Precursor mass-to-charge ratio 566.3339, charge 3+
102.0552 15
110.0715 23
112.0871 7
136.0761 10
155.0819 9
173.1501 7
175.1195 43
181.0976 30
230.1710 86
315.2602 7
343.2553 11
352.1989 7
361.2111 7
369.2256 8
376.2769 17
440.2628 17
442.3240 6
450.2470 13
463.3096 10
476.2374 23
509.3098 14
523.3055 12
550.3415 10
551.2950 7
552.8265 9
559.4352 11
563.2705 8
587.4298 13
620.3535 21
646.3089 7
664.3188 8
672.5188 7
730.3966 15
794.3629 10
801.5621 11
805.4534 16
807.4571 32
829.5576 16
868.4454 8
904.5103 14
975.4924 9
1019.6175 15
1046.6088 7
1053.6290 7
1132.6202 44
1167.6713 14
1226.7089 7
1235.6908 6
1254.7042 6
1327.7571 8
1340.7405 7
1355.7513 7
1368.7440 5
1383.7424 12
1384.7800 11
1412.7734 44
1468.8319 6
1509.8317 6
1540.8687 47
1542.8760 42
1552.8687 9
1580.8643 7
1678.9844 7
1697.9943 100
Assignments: y1+ +K(tmt) at 376.2769 | y2+ +S at 463.3096 | y3+ +S at 550.3415 | y6+ +GC(cam)T at 868.4454 | b1+ +(tmt)-K(tmt) at 587.4298 | b3+ +LE at 829.5576 | b5+ +GC(cam) at 1046.6088 | a1+ at 559.4352 | a2+ at 672.5188 | a3+ at 801.5621 | imm(E) at 102.0552 | tag ion at 230.1710
Suggested sequence: (tmt)-K(tmt)LEGC(cam)TSSK(tmt) (0.90)
Modifications: a TMT 6/10/11-plex tag on the N-terminus, a TMT 6/10/11-plex tag on K1, carbamidomethylation on C5 and a TMT 6/10/11-plex tag on K9; Elemental formula: C64[13C]12H132N15[15N]3O22S; Monoisotopic mass: 1695.9798 Da; Explained intensity: 20%; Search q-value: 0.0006; From protein: Shootin-1 (SHTN1, A0MZ66); Location: 546-554; Precursor neutral mass: 1695.980 Da; Order not shown by the fragments: L2-E3, G4-C5

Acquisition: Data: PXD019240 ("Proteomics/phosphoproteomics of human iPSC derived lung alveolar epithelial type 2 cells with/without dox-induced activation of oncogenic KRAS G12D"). The origin of the sample is Homo sapiens. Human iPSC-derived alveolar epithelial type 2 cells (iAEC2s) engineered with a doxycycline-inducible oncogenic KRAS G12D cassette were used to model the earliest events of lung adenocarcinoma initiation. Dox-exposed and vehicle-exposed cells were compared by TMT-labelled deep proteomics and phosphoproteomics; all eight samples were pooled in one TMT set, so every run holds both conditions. Recorded for this sample: strain: iPSC line with NKX2-1 GFP and SFTPC tdTomato reporters; material: iPSC-derived alveolar epithelial type 2 cells; genotype: doxycycline-inducible KRAS G12D in AAVS1; extract: whole proteome; tmt mix: doxycycline vs vehicle. Digestion of the proteins employed trypsin. Data were collected on Q Exactive HF-X. Charge deconvolution was applied to those fragments whose charge was readable.